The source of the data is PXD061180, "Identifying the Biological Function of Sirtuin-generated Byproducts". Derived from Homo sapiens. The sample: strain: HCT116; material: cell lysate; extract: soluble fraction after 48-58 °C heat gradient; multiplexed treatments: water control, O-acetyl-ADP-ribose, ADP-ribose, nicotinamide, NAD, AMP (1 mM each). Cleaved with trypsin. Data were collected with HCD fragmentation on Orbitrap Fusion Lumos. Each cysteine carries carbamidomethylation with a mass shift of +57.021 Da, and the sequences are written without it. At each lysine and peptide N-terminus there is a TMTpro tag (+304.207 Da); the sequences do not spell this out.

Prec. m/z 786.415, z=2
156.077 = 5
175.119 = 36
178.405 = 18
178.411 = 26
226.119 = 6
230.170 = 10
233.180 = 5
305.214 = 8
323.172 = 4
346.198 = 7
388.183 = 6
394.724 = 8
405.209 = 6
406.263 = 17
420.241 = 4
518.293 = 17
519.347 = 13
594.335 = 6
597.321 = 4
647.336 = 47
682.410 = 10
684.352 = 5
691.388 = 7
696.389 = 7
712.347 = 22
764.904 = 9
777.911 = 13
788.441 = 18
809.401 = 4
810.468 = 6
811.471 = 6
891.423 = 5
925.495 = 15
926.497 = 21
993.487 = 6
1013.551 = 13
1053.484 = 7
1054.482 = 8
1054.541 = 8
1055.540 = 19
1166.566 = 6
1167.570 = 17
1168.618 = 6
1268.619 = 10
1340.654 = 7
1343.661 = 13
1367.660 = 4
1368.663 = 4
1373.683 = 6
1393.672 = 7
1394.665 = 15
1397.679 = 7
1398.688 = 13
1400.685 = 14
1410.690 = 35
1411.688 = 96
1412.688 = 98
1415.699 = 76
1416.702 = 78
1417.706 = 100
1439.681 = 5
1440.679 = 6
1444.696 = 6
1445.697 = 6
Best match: TLYQDEITER
ID confidence: confident, 99%
Formula: C62[13C]7H111N15[15N]2O24
Monoisotopic mass: 1570.8163 Da
Intensity explained: 19%
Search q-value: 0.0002
Protein match: Autophagy protein 5 (ATG5, Q9H1Y0)
Location: 21-30
Species: Homo sapiens
Measured neutral mass: 1570.815 Da
Order not fixed by the main ion series: T8-E9
Peak annotations:
156.077 = 5 ?
175.119 = 36 y1
178.405 = 18 ?
178.411 = 26 ?
226.119 = 6 ?
230.170 = 10 ?
233.180 = 5 ?
305.214 = 8 cleaved tag
323.172 = 4 ?
346.198 = 7 ?
388.183 = 6 y3-17
394.724 = 8 ?
405.209 = 6 y3
406.263 = 17 b1
420.241 = 4 ?
518.293 = 17 y4
519.347 = 13 b2
594.335 = 6 ?
597.321 = 4 ?
647.336 = 47 y5
682.410 = 10 b3
684.352 = 5 ?
691.388 = 7 ?
696.389 = 7 ?
712.347 = 22 ?
764.904 = 9 ?
777.911 = 13 ?
788.441 = 18 ?
809.401 = 4 ?
810.468 = 6 b4
811.471 = 6 ?
891.423 = 5 ?
925.495 = 15 b5
926.497 = 21 ?
993.487 = 6 ?
1013.551 = 13 ?
1053.484 = 7 y8
1054.482 = 8 y8 iso1
1054.541 = 8 b6
1055.540 = 19 ?
1166.566 = 6 y9
1167.570 = 17 ?
1168.618 = 6 ?
1268.619 = 10 ?
1340.654 = 7 ?
1343.661 = 13 ?
1367.660 = 4 ?
1368.663 = 4 ?
1373.683 = 6 ?
1393.672 = 7 ?
1394.665 = 15 ?
1397.679 = 7 ?
1398.688 = 13 ?
1400.685 = 14 ?
1410.690 = 35 ?
1411.688 = 96 ?
1412.688 = 98 ?
1415.699 = 76 ?
1416.702 = 78 ?
1417.706 = 100 ?
1439.681 = 5 ?
1440.679 = 6 ?
1444.696 = 6 ?
1445.697 = 6 ?